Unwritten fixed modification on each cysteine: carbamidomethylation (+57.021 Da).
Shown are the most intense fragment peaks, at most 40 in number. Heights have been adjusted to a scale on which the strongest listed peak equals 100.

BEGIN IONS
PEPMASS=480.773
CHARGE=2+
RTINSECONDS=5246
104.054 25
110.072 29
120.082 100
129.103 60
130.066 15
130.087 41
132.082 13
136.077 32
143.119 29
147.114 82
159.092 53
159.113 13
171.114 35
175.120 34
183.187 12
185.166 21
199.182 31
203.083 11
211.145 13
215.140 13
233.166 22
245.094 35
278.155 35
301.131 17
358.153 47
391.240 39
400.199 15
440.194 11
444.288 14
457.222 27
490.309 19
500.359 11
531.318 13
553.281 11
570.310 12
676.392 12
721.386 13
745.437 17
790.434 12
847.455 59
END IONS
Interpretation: IGNWVLMK (near certain, 99%)
Formula: C45H73N11O10S; Theoretical neutral mass: 959.5263 Da; Share of listed intensity explained: 57%; Backbone bonds with an ion: 7 of 7; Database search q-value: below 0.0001; Protein match: Chromatin structure-remodeling complex subunit RSC1 (RSC2, A0A1D8PCV8); Position in protein: 372-379; Organism: Candida albicans; Neutral mass: 959.531 Da; Order not shown by the fragments: none
Peaks accounted for: 147.114 (y1), 129.103 (y1-H2O), 847.455 (y7), 159.092 (Imm-W), 358.153 (int. GNW), 130.087 (y1-NH3), 391.240 (y3), 171.114 (b2), 278.155 (y2), 143.119 (a2), 457.222 (int. GNWV), 104.054 (Imm-M), 490.309 (y4), 301.131 (int. NW), 400.199 (int. NWV), 676.392 (y5), 790.434 (y6), 570.310 (b5), 553.281 (b5-NH3)

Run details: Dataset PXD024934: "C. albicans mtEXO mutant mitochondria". The biological source of the sample is Candida albicans. Recorded for this sample: material: isolated mitochondria; extract: FASP trypsin digest. Protease: trypsin. Mass spectrometer: LTQ Orbitrap Elite. Fragmentation method: HCD.